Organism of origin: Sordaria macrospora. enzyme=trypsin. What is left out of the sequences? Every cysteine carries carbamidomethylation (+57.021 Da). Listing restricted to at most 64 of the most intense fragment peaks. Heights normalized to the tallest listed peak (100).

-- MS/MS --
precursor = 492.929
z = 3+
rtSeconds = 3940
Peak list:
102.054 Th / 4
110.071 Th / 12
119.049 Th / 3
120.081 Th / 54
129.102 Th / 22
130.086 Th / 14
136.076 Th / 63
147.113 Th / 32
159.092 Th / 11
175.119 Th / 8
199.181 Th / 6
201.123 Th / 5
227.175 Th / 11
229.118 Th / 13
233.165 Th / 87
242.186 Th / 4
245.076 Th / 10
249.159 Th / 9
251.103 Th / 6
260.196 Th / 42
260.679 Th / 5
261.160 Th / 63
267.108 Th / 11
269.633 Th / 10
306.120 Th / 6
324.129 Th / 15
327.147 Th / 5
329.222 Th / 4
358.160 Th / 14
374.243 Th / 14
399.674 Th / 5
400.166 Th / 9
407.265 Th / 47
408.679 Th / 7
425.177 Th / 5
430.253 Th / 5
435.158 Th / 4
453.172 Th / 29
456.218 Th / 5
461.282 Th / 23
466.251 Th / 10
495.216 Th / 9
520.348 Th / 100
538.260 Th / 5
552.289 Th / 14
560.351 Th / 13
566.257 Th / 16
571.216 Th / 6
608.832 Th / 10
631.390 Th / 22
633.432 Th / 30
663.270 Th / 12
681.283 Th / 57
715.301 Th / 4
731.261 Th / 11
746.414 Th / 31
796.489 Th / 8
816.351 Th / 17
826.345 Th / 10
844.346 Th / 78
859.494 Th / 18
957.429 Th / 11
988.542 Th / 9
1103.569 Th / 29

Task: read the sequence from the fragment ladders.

In neutral form, the 3+ precursor at m/z 492.929 has a mass of 1475.765 Da.

The y series is read from the C-terminus and starts from water plus a proton (19.018):
y1 147.113: +128.095 = K
y2 260.196: +113.083 = L/I
y3 407.265: +147.069 = F
y4 520.348: +113.083 = L/I
y5 633.432: +113.084 = L/I
y6 796.489: +163.057 = Y
How far from the last y ion to MH+? 680.28 = residues left unassigned

Reading from the N-terminal end, the b series starts at a proton (1.007):
b ion 324.129: +323.122 = a mass that would fit H + W
b ion 453.172: +129.043 = E
b ion 566.257: +113.085 = L/I
b ion 681.283: +115.026 = D
b ion 844.346: +163.063 = Y
b ion 957.429: +113.083 = L/I

What the steps support is <323.122>ELDYLLFLK; they leave the rest open. Read L as L or I.

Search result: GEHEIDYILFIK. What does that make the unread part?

The gap of 323.122 is GEH, calculated 323.123.
Peptide mass: 1475.766 Da (calculated).

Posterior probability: 0.99
Fragment matches: 102.054 (E immonium), 110.071 (H immonium), 120.081 (F immonium), 129.102 (y1-H2O), 130.086 (y1-NH3), 136.076 (Y immonium), 147.113 (y1), 199.181 (IL-CO internal), 201.123 (ID-CO internal), 227.175 (IL internal), 229.118 (ID internal), 233.165 (LF-CO internal), 242.186 (y2-H2O), 260.196 (y2), 260.679 (y4^2), 261.160 (LF internal), 267.108 (EH internal), 306.120 (b3-H2O), 324.129 (b3), 358.160 (EID internal), 374.243 (ILF internal), 407.265 (y3), 425.177 (a4), 435.158 (b4-H2O), 453.172 (b4), 495.216 (HEID internal), 520.348 (y4), 538.260 (a5), 566.257 (b5), 633.432 (y5), 663.270 (b6-H2O), 681.283 (b6), 796.489 (y6), 816.351 (a7), 844.346 (b7), 957.429 (b8)